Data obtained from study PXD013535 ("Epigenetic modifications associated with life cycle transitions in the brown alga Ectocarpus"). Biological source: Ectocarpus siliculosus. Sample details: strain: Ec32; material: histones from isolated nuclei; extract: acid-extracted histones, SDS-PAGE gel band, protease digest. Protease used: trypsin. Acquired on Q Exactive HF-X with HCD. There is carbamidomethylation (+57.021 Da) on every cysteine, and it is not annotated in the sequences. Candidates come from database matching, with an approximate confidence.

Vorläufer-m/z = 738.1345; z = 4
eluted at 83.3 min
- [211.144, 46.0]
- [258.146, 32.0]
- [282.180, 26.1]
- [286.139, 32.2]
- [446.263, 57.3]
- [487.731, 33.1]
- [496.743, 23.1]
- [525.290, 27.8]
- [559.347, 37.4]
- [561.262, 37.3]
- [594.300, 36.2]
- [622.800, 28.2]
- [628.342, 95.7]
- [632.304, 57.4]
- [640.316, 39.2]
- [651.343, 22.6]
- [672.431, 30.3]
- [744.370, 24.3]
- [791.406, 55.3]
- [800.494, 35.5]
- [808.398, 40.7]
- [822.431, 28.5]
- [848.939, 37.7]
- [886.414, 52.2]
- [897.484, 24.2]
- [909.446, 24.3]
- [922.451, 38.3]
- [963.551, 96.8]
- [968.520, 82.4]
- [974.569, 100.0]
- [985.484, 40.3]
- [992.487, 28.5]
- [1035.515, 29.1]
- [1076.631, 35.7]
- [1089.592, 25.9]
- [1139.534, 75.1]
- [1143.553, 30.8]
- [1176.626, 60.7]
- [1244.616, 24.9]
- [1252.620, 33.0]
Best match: DAVPLFHTSTLAPLLETSAVM(ox)VDAHAAR
Est. probability: 0.90
Precursor mass error: +0.8 ppm | Backbone bonds with an ion: 8 of 27 | Protein: COX4 neighbour (Esi_0004_0061, D8LMA2) | Location: 46-73 | Protein's organism: Ectocarpus siliculosus | Neutral mass: 2948.509 Da | Order taken from the database: D1-V3, P4-A12, P13-E16, S18-A19, M21-V22, A24-R28
Explained peaks: 258.146 [a3], 282.180 [internal-LAP], 286.139 [b3], 525.290 [y5], 622.800 [y12++], 640.316 [y6], 791.406 [y15-H2O++], 848.939 [y16++], 886.414 [y8], 985.484 [y9], 1143.553 [y11], 1244.616 [y12]
Probable second peptide in the scan: RGPPADVDTTELYQILGIEK [z=3] - 446.263 [y4], 559.347 [y5], 594.300 [b6], 672.431 [y6], 808.398 [b8], 909.446 [b9], 963.551 [y8], 1076.631 [y9], 1139.534 [b11], 1252.620 [b12]